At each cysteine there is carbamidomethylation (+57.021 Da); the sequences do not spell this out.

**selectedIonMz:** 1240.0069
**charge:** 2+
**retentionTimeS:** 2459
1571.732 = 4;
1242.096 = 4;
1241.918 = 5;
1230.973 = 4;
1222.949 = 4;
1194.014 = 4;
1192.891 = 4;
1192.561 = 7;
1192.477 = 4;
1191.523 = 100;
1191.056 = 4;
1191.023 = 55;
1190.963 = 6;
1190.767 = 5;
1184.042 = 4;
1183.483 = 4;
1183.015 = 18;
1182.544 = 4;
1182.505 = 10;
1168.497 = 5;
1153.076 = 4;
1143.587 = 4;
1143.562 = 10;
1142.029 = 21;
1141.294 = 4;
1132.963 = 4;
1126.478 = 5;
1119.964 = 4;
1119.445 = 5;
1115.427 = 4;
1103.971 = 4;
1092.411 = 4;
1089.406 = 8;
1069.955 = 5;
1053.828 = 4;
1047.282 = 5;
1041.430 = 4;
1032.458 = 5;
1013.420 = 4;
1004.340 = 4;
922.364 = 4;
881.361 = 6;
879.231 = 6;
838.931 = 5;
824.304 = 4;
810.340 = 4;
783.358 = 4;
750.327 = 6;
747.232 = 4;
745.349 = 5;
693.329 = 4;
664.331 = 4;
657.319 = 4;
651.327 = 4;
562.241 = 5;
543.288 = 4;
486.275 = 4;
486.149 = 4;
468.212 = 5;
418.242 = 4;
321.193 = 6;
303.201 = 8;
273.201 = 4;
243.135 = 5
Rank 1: NKLEGDS[+79.9663]DVDS[+79.9663]ELEDRVDGVK
P(correct): 90%
PTMs: phosphorylation on S7 and phosphorylation on S11
Formula: C94H157N27O47P2
Calculated mass: 2478.0200 Da
Precursor mass error: -8.4 ppm
Matched intensity: 41%
Backbone bonds with an ion: 4 of 20
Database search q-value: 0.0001
Protein: Unconventional myosin-XVIIIa (MYO18A, Q92614)
Ion assignments: 1191.52 = prec-H3PO4 2+ 13C | 1191.02 = prec-H3PO4 2+ | 1183.02 = y20 2+ | 303.20 = y3 | 1069.96 = y19-H3PO4 2+ | 657.32 = b6 | 1013.42 = y18-H3PO4 2+ | 824.30 = b7

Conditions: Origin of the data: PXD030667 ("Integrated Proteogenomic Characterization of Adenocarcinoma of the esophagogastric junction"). The sample was sourced from Homo sapiens. For digestion, trypsin was used. The peptides were measured on autoflex.